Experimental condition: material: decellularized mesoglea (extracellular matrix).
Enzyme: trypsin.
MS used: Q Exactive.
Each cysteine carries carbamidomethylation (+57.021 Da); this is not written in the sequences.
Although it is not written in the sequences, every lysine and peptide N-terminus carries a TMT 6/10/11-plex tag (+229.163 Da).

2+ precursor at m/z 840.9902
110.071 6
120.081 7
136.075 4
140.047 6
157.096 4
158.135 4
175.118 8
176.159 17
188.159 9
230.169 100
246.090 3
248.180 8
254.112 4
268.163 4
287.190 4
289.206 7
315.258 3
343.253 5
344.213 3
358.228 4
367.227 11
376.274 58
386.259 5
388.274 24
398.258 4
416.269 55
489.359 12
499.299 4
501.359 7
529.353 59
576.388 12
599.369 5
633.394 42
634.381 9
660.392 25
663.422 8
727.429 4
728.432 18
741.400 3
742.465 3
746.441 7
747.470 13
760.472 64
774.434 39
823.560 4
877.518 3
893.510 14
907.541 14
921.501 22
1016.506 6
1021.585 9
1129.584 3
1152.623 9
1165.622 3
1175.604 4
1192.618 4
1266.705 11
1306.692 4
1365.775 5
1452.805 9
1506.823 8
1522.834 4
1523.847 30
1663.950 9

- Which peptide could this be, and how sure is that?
  1) SVLMNFPSSIK (confidence 99%)

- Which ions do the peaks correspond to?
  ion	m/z
y1	376.274
y2	489.359
y3	576.388
y4	663.422
y5	760.472
y6	907.541
y7	1021.585
y8	1152.623
b2	416.269
b3	529.353
b4	660.392
b5	774.434
b6	921.501
b9	1192.618
y5-H2O	742.465
b2-H2O	398.258
a1	289.206
a2	388.274
a3	501.359
a5	746.441
a6	893.510
internal MN	246.090
imm F	120.081
cleaved tag	230.169

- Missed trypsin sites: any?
  The peptide contains none.

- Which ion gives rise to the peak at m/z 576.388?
  For m/z 576.388, the assignment is y3: the last 3 residues (SIK), charge 1+.

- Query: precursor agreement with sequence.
  Calc. m/z 840.9916, error -1.6 ppm.